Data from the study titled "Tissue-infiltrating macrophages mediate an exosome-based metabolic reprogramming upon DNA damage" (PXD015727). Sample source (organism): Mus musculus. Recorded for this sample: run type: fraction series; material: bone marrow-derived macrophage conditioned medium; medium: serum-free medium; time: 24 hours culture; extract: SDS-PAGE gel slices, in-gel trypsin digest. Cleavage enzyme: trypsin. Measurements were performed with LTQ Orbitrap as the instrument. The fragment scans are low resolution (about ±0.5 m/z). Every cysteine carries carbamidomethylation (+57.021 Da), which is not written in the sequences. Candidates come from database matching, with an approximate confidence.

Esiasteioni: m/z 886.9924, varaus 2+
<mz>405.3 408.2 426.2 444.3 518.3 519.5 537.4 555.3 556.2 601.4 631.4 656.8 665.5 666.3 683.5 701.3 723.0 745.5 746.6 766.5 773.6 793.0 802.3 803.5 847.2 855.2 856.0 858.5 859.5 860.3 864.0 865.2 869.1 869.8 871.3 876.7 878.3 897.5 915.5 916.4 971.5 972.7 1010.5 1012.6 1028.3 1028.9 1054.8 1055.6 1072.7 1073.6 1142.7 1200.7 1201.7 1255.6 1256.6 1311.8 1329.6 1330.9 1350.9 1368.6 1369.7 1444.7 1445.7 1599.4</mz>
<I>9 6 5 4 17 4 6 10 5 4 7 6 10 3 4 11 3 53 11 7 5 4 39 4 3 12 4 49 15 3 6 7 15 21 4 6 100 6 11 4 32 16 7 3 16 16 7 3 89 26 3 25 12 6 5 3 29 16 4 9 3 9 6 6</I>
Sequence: GLGTDEKTLINILTER (0.99)
Monoisotopic mass: 1771.9680 Da | Matched intensity: 79% | Backbone bonds with an ion: 11 of 15 | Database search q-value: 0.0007 | Source protein: Annexin A3 (Anxa3, O35639) | Protein positions: 33-48
Peaks accounted for: y3 +TER at 405.3, y4 +L at 518.3, y5 +I at 631.4, y6 +N at 745.5, y7 +I at 858.5, y8 +L at 971.5, y9 +T at 1072.7, y10 +K at 1200.7, y11 +E at 1329.6, y11++ at 665.5, y12 +D at 1444.7, y12++ at 723.0, y13++ +T at 773.6, b5 at 444.3, b7 +EK at 701.3, b8 +T at 802.3, b9 +L at 915.5, b10 +I at 1028.3, b11 +N at 1142.7, b12 +I at 1255.6, b13 +L at 1368.6, y11-H2O at 1311.8, b5-H2O at 426.2, b6-H2O at 555.3, b9-H2O at 897.5, b10-H2O at 1010.5, prec-H2O++ at 878.3, b6-H2O isotope at 556.2, y6 isotope at 746.6, b8 isotope at 803.5, y7 isotope at 859.5, b9 isotope at 916.4, y8 isotope at 972.7, y9 isotope at 1073.6, y10 isotope at 1201.7, b12 isotope at 1256.6, b13 isotope at 1369.7, y12 isotope at 1445.7